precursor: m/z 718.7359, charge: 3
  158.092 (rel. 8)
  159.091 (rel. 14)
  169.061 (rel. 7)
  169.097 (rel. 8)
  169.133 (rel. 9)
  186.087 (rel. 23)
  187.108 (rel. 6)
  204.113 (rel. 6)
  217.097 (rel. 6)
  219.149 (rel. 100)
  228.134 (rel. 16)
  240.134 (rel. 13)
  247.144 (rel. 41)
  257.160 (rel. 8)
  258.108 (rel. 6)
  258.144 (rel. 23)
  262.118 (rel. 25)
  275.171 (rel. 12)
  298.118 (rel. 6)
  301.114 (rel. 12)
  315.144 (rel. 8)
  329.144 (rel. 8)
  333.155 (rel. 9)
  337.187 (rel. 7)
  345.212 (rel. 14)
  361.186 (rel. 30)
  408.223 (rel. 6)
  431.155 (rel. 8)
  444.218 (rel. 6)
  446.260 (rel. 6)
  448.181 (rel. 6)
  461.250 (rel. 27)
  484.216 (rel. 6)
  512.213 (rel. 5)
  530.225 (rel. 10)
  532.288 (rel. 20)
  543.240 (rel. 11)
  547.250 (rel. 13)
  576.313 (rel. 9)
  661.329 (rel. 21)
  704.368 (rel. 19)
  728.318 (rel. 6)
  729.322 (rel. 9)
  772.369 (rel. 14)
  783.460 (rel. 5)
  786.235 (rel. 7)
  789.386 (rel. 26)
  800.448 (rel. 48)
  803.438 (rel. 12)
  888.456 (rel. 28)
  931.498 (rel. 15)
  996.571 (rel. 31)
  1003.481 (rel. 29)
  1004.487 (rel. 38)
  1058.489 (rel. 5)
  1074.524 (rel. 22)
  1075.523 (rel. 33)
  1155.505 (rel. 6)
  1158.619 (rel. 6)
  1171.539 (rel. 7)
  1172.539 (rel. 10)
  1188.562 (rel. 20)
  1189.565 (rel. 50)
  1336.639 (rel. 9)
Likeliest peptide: APAPAPAQVQVQPVPGSITPTK - confident, 99%
Chemical formula: C97H160N26O29
Theoretical neutral mass: 2153.1845 Da
Mass error: +0.7 ppm
Explained intensity: 19%
Protein's organism: Sparus aurata
Observed mass: 2153.186 Da
Assignments: b2 (169.097); b3 (240.134); b4 (337.187); y3 (345.212); b5 (408.223); y4 (446.260); b7 (576.313); b8 (704.368); y8 (800.448); b9 (803.438); b10 (931.498); y10 (996.571); b12 (1158.619)
Probably mixed in: VFNADVQEAWQK, charge 2, m/z 717.85; its peaks: b2 (247.144); y2 (275.171); b3 (361.186); y3 (461.250); y4 (532.288); b5 (547.250); y5 (661.329); y6 (789.386); y7 (888.456); y8 (1003.481); y9 (1074.524); y10 (1188.562)

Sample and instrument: The sample was prepared from Sparus aurata. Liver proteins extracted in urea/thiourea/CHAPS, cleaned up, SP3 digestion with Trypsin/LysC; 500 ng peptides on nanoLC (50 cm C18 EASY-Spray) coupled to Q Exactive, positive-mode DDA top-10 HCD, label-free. Enzyme used for proteolysis: trypsin. Spectra from Q Exactive.